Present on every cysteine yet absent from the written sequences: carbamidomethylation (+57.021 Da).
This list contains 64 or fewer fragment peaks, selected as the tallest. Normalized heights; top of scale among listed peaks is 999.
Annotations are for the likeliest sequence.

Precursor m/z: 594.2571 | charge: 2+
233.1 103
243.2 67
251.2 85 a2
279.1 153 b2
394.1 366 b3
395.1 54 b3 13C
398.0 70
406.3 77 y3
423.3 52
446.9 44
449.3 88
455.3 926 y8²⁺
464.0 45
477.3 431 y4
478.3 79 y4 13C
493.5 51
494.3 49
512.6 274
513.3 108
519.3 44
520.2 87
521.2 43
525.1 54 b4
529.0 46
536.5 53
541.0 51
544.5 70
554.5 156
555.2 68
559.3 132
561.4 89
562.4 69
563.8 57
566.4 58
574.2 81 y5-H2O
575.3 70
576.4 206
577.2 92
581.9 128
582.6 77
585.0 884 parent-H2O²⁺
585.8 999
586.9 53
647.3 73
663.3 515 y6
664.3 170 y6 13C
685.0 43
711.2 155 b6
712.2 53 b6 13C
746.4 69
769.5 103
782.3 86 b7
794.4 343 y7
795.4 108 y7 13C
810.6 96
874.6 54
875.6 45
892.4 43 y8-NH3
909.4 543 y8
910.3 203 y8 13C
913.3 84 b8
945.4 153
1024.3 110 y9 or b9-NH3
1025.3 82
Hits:
* YDDMADAMKK: 99%
PTMs: none
Matched intensity: 56%
Cleavages seen: 6 of 9
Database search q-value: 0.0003
Protein: 14-3-3 protein zeta (CGI_10014966, K1P9N7)
Residues: 21-30
Observed mass: 1186.500 Da
Order not shown by the fragments: Y1-D2, A5-D6

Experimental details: Sample origin: Magallana gigas. Recorded for this sample: material: gill mitochondria; extract: phosphoprotein-enriched mitochondrial proteins. Proteolytic enzyme: trypsin. Peptide fragmentation: CID. Fragment masses are of low resolution, good to about 0.5 m/z.